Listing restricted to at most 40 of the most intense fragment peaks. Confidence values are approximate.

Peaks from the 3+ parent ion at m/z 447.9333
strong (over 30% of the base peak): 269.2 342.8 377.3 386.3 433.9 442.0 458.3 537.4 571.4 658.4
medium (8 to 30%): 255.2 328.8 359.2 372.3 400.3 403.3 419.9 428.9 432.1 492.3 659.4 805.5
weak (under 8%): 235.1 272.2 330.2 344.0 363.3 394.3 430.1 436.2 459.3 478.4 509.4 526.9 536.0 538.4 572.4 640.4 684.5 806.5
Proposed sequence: [TMT6plex]-GIHFSIVSPR, 0.99
Modified residues: a TMT 6/10/11-plex tag on the N-terminus; Monoisotopic mass: 1340.7768 Da; Matched intensity: 91%; Backbone bonds with an ion: 7 of 9; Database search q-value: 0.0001; Residues the ladder does not order: G1-I2, P9-R10
Ion assignments:
272.2,y2+
359.2,y3+
458.3,y4+
571.4,y5+
658.4,y6+
330.2,y6++
805.5,y7+
403.3,y7++
400.3,b2+
537.4,b3+
269.2,b3++
684.5,b4+
342.8,b4++
386.3,b5++
492.3,b7++
536.0,b8++
255.2,y2-NH3+
640.4,y6-H2O+
394.3,y7-H2O++
377.3,b5-H2O++
433.9,b6-H2O++
526.9,b8-H2O++
372.3,a2+
509.4,a3+
442.0,p-H2O+++
459.3,y4+ M+1
538.4,b3+ M+1
572.4,y5+ M+1
659.4,y6+ M+1
806.5,y7+ M+1

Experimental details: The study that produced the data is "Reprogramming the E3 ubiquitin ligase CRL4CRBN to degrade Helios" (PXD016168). The material is from Homo sapiens. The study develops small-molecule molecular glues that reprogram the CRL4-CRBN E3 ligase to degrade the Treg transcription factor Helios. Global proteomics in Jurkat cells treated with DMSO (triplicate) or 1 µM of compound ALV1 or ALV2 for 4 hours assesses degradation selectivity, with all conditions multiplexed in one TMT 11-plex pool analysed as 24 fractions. Conditions of this sample: run type: fraction series; strain: Jurkat; material: cells; health: T-cell acute lymphoblastic leukemia cell line; time: 4 hours; tmt channels: vehicle (DMSO) x3, ALV1 1 µM, ALV2 1 µM; fraction: 21. The proteins had been digested by trypsin. The spectra come from Orbitrap Fusion Lumos, and fragmentation was by CID. Fragments were measured at unit resolution, so match them within 0.5 m/z.